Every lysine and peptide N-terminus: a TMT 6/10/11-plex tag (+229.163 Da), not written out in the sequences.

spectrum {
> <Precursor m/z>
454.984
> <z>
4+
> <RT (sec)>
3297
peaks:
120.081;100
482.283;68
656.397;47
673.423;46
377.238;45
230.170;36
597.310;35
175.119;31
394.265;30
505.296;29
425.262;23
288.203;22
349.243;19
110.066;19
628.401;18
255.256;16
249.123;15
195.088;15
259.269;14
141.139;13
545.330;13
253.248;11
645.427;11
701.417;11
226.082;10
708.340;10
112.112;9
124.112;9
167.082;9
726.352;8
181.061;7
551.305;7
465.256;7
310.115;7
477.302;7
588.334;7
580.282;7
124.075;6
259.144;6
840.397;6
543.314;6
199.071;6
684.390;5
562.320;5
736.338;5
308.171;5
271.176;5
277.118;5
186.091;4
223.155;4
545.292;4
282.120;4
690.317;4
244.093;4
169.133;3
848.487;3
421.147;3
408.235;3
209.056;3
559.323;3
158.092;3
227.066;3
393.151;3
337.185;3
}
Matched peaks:
  175.119 y1
  288.203 y2
  425.262 y3
  482.283 y4
  708.340 y6
  377.238 b1
  505.296 b2
  158.092 y1-NH3
  271.176 y2-NH3
  408.235 y3-NH3
  465.256 y4-NH3
  588.334 b3-H2O
  701.417 b4-H2O
  848.487 b5-H2O
  349.243 a1
  477.302 a2
  195.088 internal GH
  199.071 internal EN[Ammonia-loss]-CO
  209.056 internal EN[Ammonia-loss]-H2O
  226.082 internal EN-H2O
  227.066 internal EN[Ammonia-loss]
  244.093 internal EN
  249.123 internal FE-CO
  277.118 internal FE
  308.171 internal GHI
  421.147 internal EN[Ammonia-loss]GH
  120.081 imm F
  230.170 whole tag
Potential peptides:
1. FQTLFENEN[Ammonia-loss]GHIR | 0.55
2. FQTLFEN[Ammonia-loss]ENGHIR | 0.20
Positional isomers that this scan does not fully resolve.

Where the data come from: The sample was obtained from Lathyrus oleraceus subsp. oleraceus. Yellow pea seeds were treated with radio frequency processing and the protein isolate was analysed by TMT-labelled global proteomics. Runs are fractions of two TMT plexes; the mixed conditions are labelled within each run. Experimental condition: material: seed protein isolate. The enzyme used for digestion was trypsin. For these measurements the instrument was Q Exactive.